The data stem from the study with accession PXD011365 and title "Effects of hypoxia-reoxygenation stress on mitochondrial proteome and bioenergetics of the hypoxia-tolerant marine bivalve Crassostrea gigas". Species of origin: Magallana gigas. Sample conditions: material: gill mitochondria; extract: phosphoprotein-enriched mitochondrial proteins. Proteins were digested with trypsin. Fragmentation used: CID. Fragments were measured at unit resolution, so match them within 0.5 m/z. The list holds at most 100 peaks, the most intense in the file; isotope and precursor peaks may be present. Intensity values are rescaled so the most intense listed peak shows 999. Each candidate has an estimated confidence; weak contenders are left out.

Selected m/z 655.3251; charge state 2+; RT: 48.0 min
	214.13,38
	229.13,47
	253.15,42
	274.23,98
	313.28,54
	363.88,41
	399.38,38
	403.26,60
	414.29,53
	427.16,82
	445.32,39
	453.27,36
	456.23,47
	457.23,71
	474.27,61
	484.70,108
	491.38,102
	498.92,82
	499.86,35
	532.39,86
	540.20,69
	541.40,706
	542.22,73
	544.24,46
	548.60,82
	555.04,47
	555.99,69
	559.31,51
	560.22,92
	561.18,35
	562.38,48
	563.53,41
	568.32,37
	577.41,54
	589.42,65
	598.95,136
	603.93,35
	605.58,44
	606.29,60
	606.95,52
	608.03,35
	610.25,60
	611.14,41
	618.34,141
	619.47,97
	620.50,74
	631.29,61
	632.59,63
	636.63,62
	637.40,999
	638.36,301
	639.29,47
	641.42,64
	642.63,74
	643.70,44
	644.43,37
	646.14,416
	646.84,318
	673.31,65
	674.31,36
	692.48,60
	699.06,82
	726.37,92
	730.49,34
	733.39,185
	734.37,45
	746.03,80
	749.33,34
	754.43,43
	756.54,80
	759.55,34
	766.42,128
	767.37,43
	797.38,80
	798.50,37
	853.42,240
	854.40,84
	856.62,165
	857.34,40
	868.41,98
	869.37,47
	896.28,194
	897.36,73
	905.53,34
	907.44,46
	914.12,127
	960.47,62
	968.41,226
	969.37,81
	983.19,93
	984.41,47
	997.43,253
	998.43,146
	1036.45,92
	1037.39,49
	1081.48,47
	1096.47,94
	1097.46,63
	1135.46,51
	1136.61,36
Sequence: LDIDSEPHEVR (0.99)
Mods: none | Chemical formula: C55H88N16O21 | Theoretical neutral mass: 1308.6310 Da | Precursor error: +3.6 ppm | Backbone bonds with an ion: 9 of 10 | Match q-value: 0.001 | Order not shown by the fragments: P7-H8
Assigned peaks: 274.23 -> y2, 403.26 -> y3, 637.40 -> y5, 766.42 -> y6, 853.42 -> y7, 427.16 -> y7²⁺, 968.41 -> y8, 484.70 -> y8²⁺, 1081.48 -> y9, 541.40 -> y9²⁺, 598.95 -> y10²⁺, 229.13 -> b2, 457.23 -> b4, 544.24 -> b5, 673.31 -> b6, 907.44 -> b8, 1036.45 -> b9, 1135.46 -> b10, 749.33 -> y6-NH3, 532.39 -> y9-H2O²⁺, 646.14 -> precursor-H2O²⁺, 638.36 -> y5 M+1, 674.31 -> b6 M+1, 767.37 -> y6 M+1, 854.40 -> y7 M+1, 969.37 -> y8 M+1, 1037.39 -> b9 M+1, 1136.61 -> b10 M+1